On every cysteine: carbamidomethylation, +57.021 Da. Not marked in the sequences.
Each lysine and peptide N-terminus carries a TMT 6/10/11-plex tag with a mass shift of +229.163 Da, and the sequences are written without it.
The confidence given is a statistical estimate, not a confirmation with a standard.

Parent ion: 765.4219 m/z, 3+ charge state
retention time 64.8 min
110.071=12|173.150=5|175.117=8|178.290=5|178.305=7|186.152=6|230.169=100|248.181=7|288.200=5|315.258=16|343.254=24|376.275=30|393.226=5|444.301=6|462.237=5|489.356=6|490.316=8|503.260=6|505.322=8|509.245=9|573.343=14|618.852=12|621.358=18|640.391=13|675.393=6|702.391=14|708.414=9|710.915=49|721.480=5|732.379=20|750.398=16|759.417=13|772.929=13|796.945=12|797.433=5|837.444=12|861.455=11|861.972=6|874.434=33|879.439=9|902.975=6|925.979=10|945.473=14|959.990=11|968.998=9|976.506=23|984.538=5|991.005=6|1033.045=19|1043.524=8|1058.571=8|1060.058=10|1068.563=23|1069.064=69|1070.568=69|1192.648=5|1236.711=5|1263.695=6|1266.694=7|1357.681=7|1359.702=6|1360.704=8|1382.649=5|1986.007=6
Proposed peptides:
1) LTEEGDALKEEMNK (0.99)
PTMs: only the fixed ones | Explained intensity: 57% | Bonds covered: 13 of 13 | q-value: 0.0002 | Source protein: A-kinase anchor protein 12 (Akap12, Q9WTQ5) | Position in protein: 1653-1666 | Residues the ladder does not order: none
Ion assignments: y(1) = 376.275, y(2) = 490.316, y(3) = 621.358, y(4) = 750.398, y(5) = 879.439, y(6) = 1236.711, y(6)^2+ = 618.852, y(7)^2+ = 675.393, y(8)^2+ = 710.915, y(10)^2+ = 796.945, y(11)^2+ = 861.455, y(12)^2+ = 925.979, y(13)^2+ = 976.506, b(1) = 343.254, b(2) = 444.301, b(3) = 573.343, b(4) = 702.391, b(5) = 759.417, b(6) = 874.434, b(7) = 945.473, b(8) = 1058.571, b(9)^2+ = 708.414, b(10)^2+ = 772.929, b(11)^2+ = 837.444, b(12)^2+ = 902.975, b(13)^2+ = 959.990, y(4)-H2O = 732.379, a(1) = 315.258, whole tag = 230.169

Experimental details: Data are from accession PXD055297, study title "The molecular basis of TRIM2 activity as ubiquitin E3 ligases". Species in the dataset: Homo sapiens and Mus musculus. Sample details: method: TMT isobaric labelling, high pH reversed-phase fractionation, nanoLC-MS/MS DDA; fraction: fraction 10. Protein cleavage by trypsin. Fragmentation was done with HCD.